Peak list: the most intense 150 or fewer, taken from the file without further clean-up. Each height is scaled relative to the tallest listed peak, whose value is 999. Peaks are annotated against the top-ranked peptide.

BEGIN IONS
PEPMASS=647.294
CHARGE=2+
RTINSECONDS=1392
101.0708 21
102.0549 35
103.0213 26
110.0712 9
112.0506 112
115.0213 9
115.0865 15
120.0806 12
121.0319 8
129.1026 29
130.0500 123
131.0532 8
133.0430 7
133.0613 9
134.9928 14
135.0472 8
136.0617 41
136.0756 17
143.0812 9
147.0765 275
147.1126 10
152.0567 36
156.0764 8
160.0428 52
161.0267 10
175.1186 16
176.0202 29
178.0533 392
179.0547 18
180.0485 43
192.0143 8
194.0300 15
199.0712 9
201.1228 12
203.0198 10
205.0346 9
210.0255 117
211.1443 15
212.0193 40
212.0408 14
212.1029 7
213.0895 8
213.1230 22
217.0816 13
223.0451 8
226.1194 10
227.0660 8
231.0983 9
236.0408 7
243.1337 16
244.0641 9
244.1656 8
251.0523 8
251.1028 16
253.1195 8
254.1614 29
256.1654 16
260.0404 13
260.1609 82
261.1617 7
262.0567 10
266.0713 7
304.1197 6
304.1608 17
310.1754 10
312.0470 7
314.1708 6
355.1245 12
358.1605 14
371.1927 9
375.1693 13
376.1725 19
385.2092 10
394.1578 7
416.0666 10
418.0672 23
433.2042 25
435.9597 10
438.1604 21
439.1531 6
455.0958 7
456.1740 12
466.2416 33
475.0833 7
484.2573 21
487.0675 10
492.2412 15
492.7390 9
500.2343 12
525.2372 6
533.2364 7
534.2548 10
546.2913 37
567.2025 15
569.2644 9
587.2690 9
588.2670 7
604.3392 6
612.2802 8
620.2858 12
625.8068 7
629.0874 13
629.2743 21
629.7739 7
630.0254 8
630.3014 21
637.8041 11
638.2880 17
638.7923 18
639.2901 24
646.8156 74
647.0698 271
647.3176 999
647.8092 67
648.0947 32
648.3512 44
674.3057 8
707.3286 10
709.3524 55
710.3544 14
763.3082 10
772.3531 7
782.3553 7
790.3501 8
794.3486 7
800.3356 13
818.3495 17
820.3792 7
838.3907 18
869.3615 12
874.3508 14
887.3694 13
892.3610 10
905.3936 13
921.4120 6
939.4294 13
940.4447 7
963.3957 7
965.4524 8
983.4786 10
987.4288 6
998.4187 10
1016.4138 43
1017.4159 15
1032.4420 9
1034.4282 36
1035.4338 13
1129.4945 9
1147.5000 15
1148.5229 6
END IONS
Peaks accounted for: 101.07 = imm(Q), 102.05 = imm(E), 115.09 = a2, 130.05 = y1-NH3, 131.05 = y1-NH3+i, 143.08 = b2, 147.08 = y1, 243.13 = y2-NH3, 256.17 = b3, 260.16 = y2, 261.16 = y2+i, 314.17 = int. ALE, 358.16 = int. LED, 371.19 = y3-H2O, 385.21 = b4, 500.23 = b5, 569.26 = b6-H2O, 587.27 = b6, 588.27 = b6+i, 620.29 = y6, 638.29 = prec-H2O^2, 638.79 = prec-H2O^2+i, 639.29 = prec-H2O^2+2i, 674.31 = b7, 707.33 = y7, 794.35 = y8, 800.34 = b9-H2O, 818.35 = b9, 887.37 = b10-H2O, 892.36 = y9-NH3, 905.39 = b10, 1016.41 = b11-H2O, 1017.42 = b11-H2O+i, 1034.43 = b11, 1035.43 = b11+i, 1129.49 = b12-H2O, 1147.50 = b12
ID: AALEDSSGSSELQ, 0.99
PTMs: none
Molecular formula: C51H84N14O25
Calculated mass: 1292.5732 Da
Bonds covered: 10 of 12
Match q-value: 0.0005
Protein: Epidermal growth factor receptor kinase substrate 8 (EPS8, Q12929)
Location: 782-794
Taxon: Homo sapiens
Termini: one end was not made by the enzyme

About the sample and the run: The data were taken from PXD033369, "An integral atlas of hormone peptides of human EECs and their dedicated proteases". The origin of the sample is Homo sapiens. Experimental condition: genotype: PCSK1 and PCSK2 double knockout. The peptides result from digestion with trypsin. Acquisition instrument: Orbitrap Exploris 480.